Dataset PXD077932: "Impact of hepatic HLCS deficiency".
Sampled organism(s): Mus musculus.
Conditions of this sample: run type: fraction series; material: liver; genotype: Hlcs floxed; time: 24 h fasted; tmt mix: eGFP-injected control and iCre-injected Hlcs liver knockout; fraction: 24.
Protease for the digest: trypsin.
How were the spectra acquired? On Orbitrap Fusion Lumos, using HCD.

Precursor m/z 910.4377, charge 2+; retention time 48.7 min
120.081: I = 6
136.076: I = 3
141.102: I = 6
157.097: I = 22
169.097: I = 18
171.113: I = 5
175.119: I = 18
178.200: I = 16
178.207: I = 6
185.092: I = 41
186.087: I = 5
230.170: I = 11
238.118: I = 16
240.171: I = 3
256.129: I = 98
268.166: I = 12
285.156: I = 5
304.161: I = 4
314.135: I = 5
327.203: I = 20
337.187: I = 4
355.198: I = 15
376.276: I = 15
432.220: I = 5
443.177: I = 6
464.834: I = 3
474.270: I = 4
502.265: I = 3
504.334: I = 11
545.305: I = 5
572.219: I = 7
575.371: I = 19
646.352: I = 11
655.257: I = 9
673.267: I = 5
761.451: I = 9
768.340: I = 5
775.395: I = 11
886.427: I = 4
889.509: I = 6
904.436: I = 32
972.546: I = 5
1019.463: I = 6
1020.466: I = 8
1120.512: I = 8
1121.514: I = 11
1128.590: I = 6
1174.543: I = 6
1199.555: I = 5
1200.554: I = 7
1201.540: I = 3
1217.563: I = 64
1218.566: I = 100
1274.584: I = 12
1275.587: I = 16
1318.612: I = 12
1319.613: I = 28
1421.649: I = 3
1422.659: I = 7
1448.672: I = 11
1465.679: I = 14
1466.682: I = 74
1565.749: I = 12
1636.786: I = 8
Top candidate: SPAVFTPTDEETIQER
Assignment confidence: 0.99
Competing matches: none found
Modified residues: none
Molecular formula: C78H122N20O30
Theoretical neutral mass: 1818.8636 Da
Matched intensity: 55%
Bond coverage: 14 of 15
Protein: Interferon inducible GTPase 1C (Iigp1c, Q3UED7)
Residues: 341-356
Measured neutral mass: 1818.861 Da
Ions assigned:
imm(F)	120.081
internal PA-CO	141.102
a2	157.097
internal PA	169.097
internal AV	171.113
y1	175.119
b2	185.092
b3-H2O	238.118
b3	256.129
internal PAV	268.166
y2	304.161
internal PTD	314.135
a4	327.203
b4-H2O	337.187
b4	355.198
y3	432.220
internal PTDE	443.177
a5	474.270
b5	502.265
y4	545.305
internal PTDEE	572.219
y5	646.352
internal PTDEET	673.267
y6	775.395
y7-H2O	886.427
y7	904.436
y8	1019.463
y8 M+1	1020.466
y9	1120.512
y9 M+1	1121.514
y10-H2O	1199.555
y10	1217.563
y11	1318.612
y12	1465.679